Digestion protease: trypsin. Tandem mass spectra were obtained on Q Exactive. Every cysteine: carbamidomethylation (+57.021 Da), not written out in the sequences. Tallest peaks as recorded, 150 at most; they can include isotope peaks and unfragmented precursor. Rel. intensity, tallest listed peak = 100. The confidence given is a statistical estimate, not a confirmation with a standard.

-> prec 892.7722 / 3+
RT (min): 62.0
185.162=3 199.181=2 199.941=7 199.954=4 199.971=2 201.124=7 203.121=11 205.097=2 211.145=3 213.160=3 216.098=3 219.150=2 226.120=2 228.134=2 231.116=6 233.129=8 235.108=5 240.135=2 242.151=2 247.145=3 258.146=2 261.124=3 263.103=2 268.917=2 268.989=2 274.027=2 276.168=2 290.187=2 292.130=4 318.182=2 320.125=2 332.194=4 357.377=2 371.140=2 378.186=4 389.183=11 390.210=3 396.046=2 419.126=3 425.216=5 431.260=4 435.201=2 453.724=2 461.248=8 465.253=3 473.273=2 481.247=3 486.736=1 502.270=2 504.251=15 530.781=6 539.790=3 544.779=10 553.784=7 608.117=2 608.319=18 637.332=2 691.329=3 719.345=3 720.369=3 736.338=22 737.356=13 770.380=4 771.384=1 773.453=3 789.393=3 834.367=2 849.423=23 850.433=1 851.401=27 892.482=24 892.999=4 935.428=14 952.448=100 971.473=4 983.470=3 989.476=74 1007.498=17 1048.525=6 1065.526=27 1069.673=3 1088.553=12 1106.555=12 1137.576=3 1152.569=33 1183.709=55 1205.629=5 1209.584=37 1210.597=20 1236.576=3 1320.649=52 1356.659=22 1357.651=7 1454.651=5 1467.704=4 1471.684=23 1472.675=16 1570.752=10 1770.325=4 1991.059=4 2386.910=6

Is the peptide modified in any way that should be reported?
None.

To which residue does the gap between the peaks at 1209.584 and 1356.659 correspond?
The peaks are 147.075 apart, matching phenylalanine (F) with residue mass 147.068.

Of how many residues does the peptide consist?
Number of residues: 25.

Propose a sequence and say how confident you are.
PGTSQHQLGTVVDFGSITNEFANTR
Est. probability: 99%

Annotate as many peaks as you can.
201.12 TV internal, 205.10 FG internal, 216.10 SQ internal, 228.13 a3, 235.11 DF-CO internal, 240.14 GTV-H2O internal, 242.15 QL internal, 258.15 GTV internal, 263.10 DF internal, 276.17 y2, 292.13 FGS internal, 320.13 DFG internal, 390.21 y3, 425.22 b8²⁺, 453.72 b9²⁺, 461.25 y4, 504.25 b10²⁺, 544.78 b11-H2O²⁺, 553.78 b11²⁺, 608.32 y5, 719.35 y6-H2O, 736.34 b7, 737.36 y6, 834.37 y7-NH3, 849.42 b8, 850.43 b8 13C, 851.40 y7, 935.43 y8-NH3, 952.45 y8, 989.48 b10-H2O, 1007.50 b10, 1065.53 y9, 1088.55 b11-H2O, 1106.56 b11, 1152.57 y10, 1205.63 b12, 1209.58 y11, 1210.60 y11 13C, 1320.65 b13, 1356.66 y12, 1357.65 y12 13C, 1454.65 y13-NH3, 1471.68 y13, 1472.68 y13 13C, 1570.75 y14

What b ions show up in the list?
b7, b8, b9, b10, b11, b12 and b13.